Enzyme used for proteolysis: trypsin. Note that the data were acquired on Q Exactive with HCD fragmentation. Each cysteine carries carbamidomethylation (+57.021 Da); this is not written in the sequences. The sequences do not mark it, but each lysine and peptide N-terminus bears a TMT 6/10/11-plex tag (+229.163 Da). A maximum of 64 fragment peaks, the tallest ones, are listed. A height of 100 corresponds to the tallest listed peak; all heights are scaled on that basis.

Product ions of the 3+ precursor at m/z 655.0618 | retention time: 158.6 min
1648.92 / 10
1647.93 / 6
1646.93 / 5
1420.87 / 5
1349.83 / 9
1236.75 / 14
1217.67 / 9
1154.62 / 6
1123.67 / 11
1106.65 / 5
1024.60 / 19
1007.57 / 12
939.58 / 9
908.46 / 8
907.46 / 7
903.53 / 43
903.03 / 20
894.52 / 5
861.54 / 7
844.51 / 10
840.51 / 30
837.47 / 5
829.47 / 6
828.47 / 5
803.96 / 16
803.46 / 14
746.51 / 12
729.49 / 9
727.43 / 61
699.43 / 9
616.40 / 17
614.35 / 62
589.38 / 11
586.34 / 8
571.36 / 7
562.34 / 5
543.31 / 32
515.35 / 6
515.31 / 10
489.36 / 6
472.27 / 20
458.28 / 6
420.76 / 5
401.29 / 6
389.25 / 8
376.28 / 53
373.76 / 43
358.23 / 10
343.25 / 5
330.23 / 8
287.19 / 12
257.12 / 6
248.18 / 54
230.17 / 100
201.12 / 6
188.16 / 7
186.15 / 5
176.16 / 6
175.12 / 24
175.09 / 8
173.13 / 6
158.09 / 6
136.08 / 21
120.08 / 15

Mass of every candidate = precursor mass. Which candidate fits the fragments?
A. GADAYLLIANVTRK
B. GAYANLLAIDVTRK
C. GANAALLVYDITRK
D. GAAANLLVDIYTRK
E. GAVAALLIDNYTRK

(C)
The number of matched b and y ions is 3 for A, 3 for B, 19 for C, 12 for D and 3 for E.

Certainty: 0.99
Assigned peaks: y_1 (376.28), y_4 (746.51), y_4^2 (373.76), y_5 (861.54), y_6 (1024.60), y_7 (1123.67), y_7^2 (562.34), y_8 (1236.75), y_9 (1349.83), y_10 (1420.87), b_1 (287.19), b_2 (358.23), b_3 (472.27), b_4 (543.31), b_5 (614.35), b_6 (727.43), b_7 (840.51), b_8 (939.58), b_10 (1217.67), y_2-NH3 (515.35), y_3-NH3 (616.40), y_4-NH3 (729.49), y_5-NH3 (844.51), y_6-NH3 (1007.57), y_7-NH3 (1106.65), a_2 (330.23), a_4 (515.31), a_6 (699.43), int. ANA (257.12), immonium Y (136.08), whole tag (230.17)